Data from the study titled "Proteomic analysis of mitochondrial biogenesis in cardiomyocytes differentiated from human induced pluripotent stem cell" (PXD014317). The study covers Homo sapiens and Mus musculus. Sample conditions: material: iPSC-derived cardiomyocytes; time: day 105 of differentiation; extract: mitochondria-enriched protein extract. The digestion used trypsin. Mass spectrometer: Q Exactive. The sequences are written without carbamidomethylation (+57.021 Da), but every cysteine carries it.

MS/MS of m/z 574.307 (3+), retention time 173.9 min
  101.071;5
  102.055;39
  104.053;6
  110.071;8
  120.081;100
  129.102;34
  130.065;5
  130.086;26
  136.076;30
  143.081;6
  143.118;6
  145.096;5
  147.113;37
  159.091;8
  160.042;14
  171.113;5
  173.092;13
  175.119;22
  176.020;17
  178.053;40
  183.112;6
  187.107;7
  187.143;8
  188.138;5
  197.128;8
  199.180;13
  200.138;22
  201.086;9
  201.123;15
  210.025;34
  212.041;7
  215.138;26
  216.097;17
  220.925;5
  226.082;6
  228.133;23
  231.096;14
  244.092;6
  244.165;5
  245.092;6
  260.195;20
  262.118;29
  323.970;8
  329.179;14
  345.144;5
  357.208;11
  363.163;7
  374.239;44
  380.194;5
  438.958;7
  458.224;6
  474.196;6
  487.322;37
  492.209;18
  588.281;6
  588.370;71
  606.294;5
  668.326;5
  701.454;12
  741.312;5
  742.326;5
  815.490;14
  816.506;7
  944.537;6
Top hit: FNTEITAENLTINLK [99%]
Chemical formula: C76H125N19O26 | Calculated mass: 1719.9043 Da | Intensity explained: 68%
Peak annotations:
147.113 y(1)
260.195 y(2)
374.239 y(3)
487.322 y(4)
244.165 y(4)++
588.370 y(5)
701.454 y(6)
815.490 y(7)
944.537 y(8)
262.118 b(2)
363.163 b(3)
492.209 b(4)
129.102 y(1)-H2O
130.086 y(1)-NH3
357.208 y(3)-NH3
245.092 b(2)-NH3
474.196 b(4)-H2O
145.096 int. TA-CO
173.092 int. TA
187.143 int. IT-CO
197.128 int. IT-H2O
200.138 int. NL-CO
201.086 int. AE
215.138 int. IT
216.097 int. NT
226.082 int. EN-H2O
228.133 int. NL
231.096 int. TE
244.092 int. EN
329.179 int. NLT
458.224 int. NTEI
102.055 immonium E
120.081 immonium F